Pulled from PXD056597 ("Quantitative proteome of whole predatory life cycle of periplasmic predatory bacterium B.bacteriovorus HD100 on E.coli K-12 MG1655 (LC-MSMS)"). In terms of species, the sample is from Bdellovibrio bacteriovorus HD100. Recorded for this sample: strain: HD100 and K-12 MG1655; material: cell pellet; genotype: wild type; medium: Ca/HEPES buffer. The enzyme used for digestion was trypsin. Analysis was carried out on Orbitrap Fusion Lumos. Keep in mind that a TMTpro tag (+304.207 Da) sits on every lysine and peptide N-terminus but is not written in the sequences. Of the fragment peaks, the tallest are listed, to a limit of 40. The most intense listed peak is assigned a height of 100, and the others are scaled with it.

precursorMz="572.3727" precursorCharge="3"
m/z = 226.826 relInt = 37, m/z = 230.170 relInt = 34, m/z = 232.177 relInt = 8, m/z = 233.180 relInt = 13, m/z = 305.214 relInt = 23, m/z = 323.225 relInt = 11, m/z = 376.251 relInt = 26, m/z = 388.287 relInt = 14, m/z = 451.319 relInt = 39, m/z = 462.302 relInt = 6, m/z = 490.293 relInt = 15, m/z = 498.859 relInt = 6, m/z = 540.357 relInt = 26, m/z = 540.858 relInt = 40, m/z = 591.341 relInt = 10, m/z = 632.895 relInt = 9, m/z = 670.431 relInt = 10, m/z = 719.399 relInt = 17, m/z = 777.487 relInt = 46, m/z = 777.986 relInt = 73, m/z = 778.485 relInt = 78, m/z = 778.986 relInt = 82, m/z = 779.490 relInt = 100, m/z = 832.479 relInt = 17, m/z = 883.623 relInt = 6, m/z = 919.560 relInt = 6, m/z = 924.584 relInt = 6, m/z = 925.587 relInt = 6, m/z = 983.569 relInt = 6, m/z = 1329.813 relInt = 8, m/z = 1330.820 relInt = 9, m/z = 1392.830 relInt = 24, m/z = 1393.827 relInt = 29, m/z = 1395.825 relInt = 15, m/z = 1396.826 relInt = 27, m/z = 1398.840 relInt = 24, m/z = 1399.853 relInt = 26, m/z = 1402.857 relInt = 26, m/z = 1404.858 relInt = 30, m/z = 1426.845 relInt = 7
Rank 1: ANTQLKK 99%
PTMs: only the fixed ones; Chemical formula: C58[13C]21H138N14[15N]6O20; Precursor mass error: +2.3 ppm; Share of listed intensity explained: 19%; Bonds covered: 6 of 6; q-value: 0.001; Residues whose order the peaks leave open: none
Annotation: 451.32 [y1], 883.62 [y2], 498.86 [y3^2], 670.43 [y6^2], 376.25 [b1], 490.29 [b2], 591.34 [b3], 719.40 [b4], 832.48 [b5], 632.90 [b6^2], 462.30 [a2], 305.21 [tag ion]